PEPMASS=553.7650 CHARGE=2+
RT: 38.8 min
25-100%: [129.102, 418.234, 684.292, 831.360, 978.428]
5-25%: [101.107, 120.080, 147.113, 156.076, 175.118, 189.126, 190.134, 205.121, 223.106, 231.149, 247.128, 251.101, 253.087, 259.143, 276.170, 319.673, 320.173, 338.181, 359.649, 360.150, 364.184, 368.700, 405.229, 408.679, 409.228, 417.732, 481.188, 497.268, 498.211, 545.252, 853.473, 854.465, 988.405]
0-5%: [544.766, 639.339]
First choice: KFFWC(+57.02)YR
Confidence: 0.99
Other candidates: n/a
Modifications: carbamidomethylation on C5
Elemental formula: C55H71N13O10S
Calculated mass: 1105.5168 Da
Precursor mass error: -1.2 ppm
Intensity explained: 50%
Annotation: 175.118 -> y1 | 338.181 -> y2 | 498.211 -> y3 | 684.292 -> y4 | 831.360 -> y5 | 978.428 -> y6 | 276.170 -> b2 | 320.173 -> y2-H2O | 481.188 -> y3-NH3 | 259.143 -> b2-NH3 | 405.229 -> b3-H2O | 101.107 -> a1 | 545.252 -> precursor-NH3 2+ | 120.080 -> imm(F)

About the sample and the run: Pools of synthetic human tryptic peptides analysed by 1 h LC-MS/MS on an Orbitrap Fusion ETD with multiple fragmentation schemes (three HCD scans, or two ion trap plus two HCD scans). Sample details: run type: standard. MS2 fragmentation method: HCD. The sample consists of synthetic peptides.